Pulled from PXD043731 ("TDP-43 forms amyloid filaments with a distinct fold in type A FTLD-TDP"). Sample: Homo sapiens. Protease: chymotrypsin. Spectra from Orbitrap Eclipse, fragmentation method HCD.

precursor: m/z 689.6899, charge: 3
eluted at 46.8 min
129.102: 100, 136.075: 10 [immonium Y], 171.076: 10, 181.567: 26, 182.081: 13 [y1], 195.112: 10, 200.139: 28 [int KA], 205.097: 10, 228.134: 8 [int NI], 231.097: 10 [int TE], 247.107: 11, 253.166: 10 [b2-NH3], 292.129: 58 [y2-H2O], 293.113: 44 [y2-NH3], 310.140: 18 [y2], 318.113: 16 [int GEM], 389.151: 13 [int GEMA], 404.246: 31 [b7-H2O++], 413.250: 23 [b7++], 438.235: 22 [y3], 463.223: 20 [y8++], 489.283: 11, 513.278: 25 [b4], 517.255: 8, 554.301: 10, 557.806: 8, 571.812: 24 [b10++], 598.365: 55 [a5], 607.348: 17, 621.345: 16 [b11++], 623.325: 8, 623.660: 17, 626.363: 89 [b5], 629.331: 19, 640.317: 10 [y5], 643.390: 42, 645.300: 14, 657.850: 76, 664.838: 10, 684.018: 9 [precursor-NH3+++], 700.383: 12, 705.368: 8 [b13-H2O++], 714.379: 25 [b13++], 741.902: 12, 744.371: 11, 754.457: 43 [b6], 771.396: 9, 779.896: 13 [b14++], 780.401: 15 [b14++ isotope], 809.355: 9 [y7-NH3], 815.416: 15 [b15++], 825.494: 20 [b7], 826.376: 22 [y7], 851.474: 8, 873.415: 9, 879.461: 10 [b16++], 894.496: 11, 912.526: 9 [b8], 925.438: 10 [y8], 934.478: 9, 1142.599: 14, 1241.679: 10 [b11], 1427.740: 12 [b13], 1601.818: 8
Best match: LRENIKASTEVGEMAKQY (very high, 99%)
PTMs: none
Bond coverage: 12 of 17
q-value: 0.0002
Protein match: Adenylate kinase 4, mitochondrial (AK4, P27144)
Protein positions: 40-57
Protein's organism: Homo sapiens
Measured neutral mass: 2066.048 Da